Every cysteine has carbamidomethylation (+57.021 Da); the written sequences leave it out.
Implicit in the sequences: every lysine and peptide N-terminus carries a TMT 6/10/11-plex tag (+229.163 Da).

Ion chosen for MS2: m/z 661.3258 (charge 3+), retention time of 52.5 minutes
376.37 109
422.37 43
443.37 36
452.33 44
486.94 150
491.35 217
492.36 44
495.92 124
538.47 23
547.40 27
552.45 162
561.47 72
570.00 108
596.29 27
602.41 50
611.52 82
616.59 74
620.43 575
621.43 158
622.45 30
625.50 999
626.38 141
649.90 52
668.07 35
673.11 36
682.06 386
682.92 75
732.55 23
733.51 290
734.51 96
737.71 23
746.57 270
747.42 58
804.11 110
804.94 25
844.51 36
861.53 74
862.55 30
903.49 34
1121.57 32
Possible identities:
1. NHDGSYSMQIEDK - 0.99
Theoretical neutral mass: 1980.9617 Da | Precursor mass error: -3.1 ppm | Intensity explained: 83% | Bonds covered: 8 of 12 | Protein: Methylcrotonoyl-CoA carboxylase subunit alpha, mitochondrial (MCCC1, Q96RQ3) | Observed mass: 1980.956 Da | Termini: one end was not made by the enzyme
Identified fragments:
376.37 109 y1
422.37 43 n/a
443.37 36 b6-H2O++
452.33 44 b6++
486.94 150 b7-H2O++
491.35 217 y2
492.36 44 y2 M+1
495.92 124 b7++
538.47 23 n/a
547.40 27 n/a
552.45 162 b8-H2O++
561.47 72 b8++
570.00 108 n/a
596.29 27 b3
602.41 50 y3-H2O
611.52 82 n/a
616.59 74 n/a
620.43 575 y3
621.43 158 y3 M+1
622.45 30 n/a
625.50 999 b9++
626.38 141 n/a
649.90 52 n/a
668.07 35 n/a
673.11 36 n/a
682.06 386 b10++
682.92 75 n/a
732.55 23 n/a
733.51 290 y4
734.51 96 y4 M+1
737.71 23 n/a
746.57 270 b11++
747.42 58 n/a
804.11 110 b12++
804.94 25 n/a
844.51 36 y5-NH3
861.53 74 y5
862.55 30 y5 M+1
903.49 34 b6
1121.57 32 b8

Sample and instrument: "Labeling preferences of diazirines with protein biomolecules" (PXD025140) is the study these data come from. Sample source (organism): Homo sapiens. The study evaluates how alkyl and aryl diazirine photoaffinity probes label amino acids, single proteins and the whole cell proteome. Neuroblastoma cells were treated with a panel of diazirine probes, irradiated, and labelled proteins were click-tagged with biotin, enriched and quantified by TMT multiplexing. Recorded for this sample: strain: SK-N-SH; material: cells; extract: streptavidin enrichment of probe-labelled proteins, tryptic peptides; fraction: fraction 2. The sample was digested using trypsin. Fragmentation: CID; instrument: Orbitrap Fusion. Expect fragment mass errors of up to 0.5 m/z.